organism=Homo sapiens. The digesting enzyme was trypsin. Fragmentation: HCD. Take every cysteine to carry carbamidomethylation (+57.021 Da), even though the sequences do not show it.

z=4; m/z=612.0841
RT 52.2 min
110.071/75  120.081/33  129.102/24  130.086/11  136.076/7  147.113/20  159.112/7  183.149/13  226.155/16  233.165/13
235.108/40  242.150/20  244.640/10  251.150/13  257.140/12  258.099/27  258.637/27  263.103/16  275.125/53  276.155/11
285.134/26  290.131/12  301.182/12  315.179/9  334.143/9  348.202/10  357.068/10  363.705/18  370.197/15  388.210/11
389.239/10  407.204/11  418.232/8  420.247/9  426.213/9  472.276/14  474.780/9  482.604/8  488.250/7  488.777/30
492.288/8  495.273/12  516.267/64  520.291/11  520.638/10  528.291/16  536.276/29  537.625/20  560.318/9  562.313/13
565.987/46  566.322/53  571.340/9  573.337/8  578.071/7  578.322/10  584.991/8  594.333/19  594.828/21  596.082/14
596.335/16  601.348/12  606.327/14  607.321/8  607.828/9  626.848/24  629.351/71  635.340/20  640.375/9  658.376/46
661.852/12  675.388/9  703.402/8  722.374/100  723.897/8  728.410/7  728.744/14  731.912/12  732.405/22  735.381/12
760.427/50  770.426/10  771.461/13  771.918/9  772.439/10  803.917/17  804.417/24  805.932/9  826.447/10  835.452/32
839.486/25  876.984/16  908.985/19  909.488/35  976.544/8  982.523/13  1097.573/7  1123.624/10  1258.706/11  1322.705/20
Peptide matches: {"HHLQIPIHFPKDFLSVM(ox)LEK": 0.99}
Calculated monoisotopic mass: 2444.3039 Da | Precursor mass error: +1.4 ppm | Protein match: Glutathione S-transferase kappa 1 (GSTK1, Q9Y2Q3) | Residues: 75-94 | Organism: Homo sapiens | Measured neutral mass: 2444.307 Da | Order taken from the database: P10-D12
Fragment ions:
mz,ion
722.374,y6
110.071,imm. H
629.351,b5
516.267,b4
275.125,b2
658.376,y6-CH4SO
235.108,internal DF-CO
909.488,y15++ M+1
120.081,imm. F
835.452,y7
488.777,b8++
536.276,y4
258.637,b4++
285.134,internal HF
839.486,b7
804.417,y13++ M+1
129.102,y1-H2O
732.405,b12++
242.150,internal LQ
537.625,b13+++
147.113,y1
635.340,y5
1322.705,y11
908.985,y15++
363.705,b6++
803.917,y13++
226.155,internal PK
263.103,internal DF
876.984,y15-CH4SO++
596.335,prec-CH4SO++++ M+1
370.197,b3-H2O
606.327,y15+++
472.276,y4-CH4SO
596.082,prec-CH4SO++++
251.150,internal HL
562.313,b9++
982.523,y8
771.461,y7-CH4SO
257.140,internal HF-CO
735.381,y12++
495.273,internal PIHF
661.852,y11++
388.210,b3
130.086,y1-NH3
276.155,y2
1258.706,y11-CH4SO
348.202,internal PIH
389.239,y3
1123.624,b9
607.828,prec-NH3++++
334.143,internal SVM(ox)
315.179,b5++
420.247,b7++
805.932,b13++
771.918,y13-CH4SO++
976.544,b8
418.232,y7++
488.250,internal FPKD